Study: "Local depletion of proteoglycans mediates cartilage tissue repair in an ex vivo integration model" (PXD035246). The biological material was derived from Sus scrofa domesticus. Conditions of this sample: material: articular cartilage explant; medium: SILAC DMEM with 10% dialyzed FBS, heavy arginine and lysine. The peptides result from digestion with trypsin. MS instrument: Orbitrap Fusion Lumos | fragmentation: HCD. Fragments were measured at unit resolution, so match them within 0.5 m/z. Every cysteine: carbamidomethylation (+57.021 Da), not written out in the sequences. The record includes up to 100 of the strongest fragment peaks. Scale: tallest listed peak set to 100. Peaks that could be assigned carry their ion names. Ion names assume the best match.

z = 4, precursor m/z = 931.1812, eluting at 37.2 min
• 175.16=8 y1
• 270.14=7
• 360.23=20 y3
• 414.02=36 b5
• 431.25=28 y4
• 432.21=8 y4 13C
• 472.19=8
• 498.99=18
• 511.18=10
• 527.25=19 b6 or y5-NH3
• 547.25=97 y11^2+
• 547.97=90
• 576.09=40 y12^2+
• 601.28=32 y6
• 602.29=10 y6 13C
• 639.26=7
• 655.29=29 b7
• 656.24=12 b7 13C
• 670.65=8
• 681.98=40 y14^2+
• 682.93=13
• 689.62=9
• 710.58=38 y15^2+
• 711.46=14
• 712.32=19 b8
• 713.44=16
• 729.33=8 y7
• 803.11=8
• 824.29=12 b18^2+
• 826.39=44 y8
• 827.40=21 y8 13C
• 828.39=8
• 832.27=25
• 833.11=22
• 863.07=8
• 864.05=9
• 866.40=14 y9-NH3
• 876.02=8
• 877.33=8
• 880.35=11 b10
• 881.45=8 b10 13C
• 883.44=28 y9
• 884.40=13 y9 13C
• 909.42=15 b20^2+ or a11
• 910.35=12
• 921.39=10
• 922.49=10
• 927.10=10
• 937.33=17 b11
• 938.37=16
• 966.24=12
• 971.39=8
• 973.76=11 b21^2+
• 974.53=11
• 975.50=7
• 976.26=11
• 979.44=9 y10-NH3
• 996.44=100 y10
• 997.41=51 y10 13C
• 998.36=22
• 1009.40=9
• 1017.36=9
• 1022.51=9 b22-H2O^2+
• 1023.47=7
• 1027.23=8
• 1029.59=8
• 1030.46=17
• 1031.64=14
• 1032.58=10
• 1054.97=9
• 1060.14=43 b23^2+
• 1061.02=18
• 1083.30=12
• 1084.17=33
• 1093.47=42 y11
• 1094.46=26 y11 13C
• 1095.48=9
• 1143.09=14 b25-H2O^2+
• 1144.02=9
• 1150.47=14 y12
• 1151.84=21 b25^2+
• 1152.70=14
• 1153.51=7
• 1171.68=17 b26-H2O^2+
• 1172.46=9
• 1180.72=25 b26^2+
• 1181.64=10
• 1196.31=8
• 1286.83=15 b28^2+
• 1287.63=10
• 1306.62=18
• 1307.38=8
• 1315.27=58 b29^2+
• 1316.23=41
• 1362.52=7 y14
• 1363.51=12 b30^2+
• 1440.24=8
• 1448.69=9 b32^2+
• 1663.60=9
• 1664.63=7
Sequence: AGDP(+15.99)GLQGPAGPP(+15.99)GEKGEP(+15.99)GEDGPSGPDGPP(+15.99)GPQGLAGQR, 60% / AGDP(+15.99)GLQGPAGP(+15.99)P(+15.99)GEKGEPGEDGPSGPDGPP(+15.99)GPQGLAGQR, 10%
The fragments leave the site open.
Precursor neutral mass: 3720.696 Da